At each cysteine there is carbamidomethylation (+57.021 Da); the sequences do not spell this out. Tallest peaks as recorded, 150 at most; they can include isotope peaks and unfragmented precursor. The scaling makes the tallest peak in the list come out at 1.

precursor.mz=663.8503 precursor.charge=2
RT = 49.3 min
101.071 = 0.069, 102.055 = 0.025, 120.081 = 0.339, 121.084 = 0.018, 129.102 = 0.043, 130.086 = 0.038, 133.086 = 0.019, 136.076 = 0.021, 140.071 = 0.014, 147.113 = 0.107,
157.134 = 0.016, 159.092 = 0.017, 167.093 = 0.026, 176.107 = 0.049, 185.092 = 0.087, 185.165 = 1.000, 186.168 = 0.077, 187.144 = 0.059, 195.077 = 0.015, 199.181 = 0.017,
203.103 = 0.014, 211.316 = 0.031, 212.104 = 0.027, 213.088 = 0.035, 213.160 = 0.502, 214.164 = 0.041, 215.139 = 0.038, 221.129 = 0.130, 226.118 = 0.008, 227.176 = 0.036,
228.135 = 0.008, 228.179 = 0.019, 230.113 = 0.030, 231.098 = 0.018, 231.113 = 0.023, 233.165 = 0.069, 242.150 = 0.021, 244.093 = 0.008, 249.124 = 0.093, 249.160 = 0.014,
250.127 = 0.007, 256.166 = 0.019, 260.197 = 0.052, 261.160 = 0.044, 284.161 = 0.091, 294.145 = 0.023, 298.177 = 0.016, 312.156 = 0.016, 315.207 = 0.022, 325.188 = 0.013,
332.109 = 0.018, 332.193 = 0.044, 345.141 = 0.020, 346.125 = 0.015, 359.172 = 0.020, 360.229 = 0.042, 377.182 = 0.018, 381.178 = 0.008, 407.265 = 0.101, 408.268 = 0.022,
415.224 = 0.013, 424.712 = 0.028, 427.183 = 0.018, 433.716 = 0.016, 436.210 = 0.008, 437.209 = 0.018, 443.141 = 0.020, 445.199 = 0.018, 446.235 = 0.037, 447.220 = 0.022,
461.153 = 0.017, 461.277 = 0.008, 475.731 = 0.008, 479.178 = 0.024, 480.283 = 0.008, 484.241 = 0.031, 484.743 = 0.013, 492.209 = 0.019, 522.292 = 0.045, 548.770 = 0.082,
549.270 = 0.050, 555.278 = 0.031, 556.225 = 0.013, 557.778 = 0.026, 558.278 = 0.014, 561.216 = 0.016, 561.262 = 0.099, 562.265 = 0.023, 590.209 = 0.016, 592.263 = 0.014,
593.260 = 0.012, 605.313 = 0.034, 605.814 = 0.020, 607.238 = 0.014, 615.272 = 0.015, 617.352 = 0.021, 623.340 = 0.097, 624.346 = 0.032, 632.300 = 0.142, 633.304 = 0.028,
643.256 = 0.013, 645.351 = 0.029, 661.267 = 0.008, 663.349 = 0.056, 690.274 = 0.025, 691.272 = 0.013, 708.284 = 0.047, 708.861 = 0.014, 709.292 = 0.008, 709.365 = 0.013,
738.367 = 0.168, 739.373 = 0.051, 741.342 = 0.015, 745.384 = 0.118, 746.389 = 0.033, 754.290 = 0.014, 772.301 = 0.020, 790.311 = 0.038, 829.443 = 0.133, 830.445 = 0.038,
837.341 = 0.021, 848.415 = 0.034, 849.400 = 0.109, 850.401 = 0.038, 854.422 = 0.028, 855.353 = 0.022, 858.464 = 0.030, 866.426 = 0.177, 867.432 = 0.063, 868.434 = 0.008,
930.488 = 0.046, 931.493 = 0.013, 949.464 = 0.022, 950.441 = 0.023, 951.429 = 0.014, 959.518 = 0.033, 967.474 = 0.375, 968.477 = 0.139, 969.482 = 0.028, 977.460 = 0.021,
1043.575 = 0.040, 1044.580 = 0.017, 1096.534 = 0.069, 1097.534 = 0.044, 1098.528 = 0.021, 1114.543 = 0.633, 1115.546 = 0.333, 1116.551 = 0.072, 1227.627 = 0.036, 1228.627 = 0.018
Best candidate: VIFTQDTDFLK
Certainty: firm
Formula: C62H95N13O19; Calculated monoisotopic mass: 1325.6867 Da; Bonds covered: 10 of 10; Protein's organism: Synechocystis sp.; Observed mass: 1325.686 Da; Order not fixed by the main ion series: none
Peak assignments: y1 147.113; y2 260.197; y3 407.265; y4 522.292; y5 623.340; y6 738.367; y7 866.426; y7^2+ 433.716; y8 967.474; y8^2+ 484.241; y9 1114.543; y9^2+ 557.778; y10 1227.627; b2 213.160; b3 360.229; b4 461.277; y1-H2O 129.102; y1-NH3 130.086; y7-H2O 848.415; y7-NH3 849.400; y7-H2O^2+ 424.712; y8-H2O 949.464; y8-NH3 950.441; y8-NH3^2+ 475.731; y9-H2O 1096.534; y9-H2O^2+ 548.770; y10-H2O^2+ 605.313; a2 185.165; internal-TQ-H2O 212.104; internal-FT-CO 221.129; internal-TQ 230.113; internal-FT-H2O 231.113; internal-IF-CO 233.165; internal-QD 244.093; internal-FT 249.124; internal-IF 261.160; internal-DTD 332.109; internal-TQD 345.141; internal-FTQ-H2O 359.172; internal-FTQ 377.182; internal-DTDF 479.178; internal-FTQD 492.209; Q immonium 101.071; F immonium 120.081; F immonium M+1 121.084; a2 M+1 186.168; b2 M+1 214.164; internal-FT M+1 250.127; y3 M+1 408.268; y8^2+ M+1 484.743; y9-H2O^2+ M+1 549.270; y9^2+ M+1 558.278; y10-H2O^2+ M+1 605.814; y5 M+1 624.346; y6 M+1 739.373; y7-NH3 M+1 850.401; y7 M+1 867.432; y7 M+2 868.434; y8 M+1 968.477; y8 M+2 969.482; y9-H2O M+1 1097.534; y9-H2O M+2 1098.528; y9 M+1 1115.546; y9 M+2 1116.551; y10 M+1 1228.627

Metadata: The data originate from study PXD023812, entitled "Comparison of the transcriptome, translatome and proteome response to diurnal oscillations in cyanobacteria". organism=Synechocystis sp. PCC 6803 substr. GT-I. Conditions of this sample: strain: PCC 6803 substrain GT-I; material: cells; medium: BG-11; setting: turbidostat photobioreactor, artificial day-night light regime, 7% CO2. Digestion was done with trypsin. The spectra come from Q Exactive HF, and fragmentation was by HCD.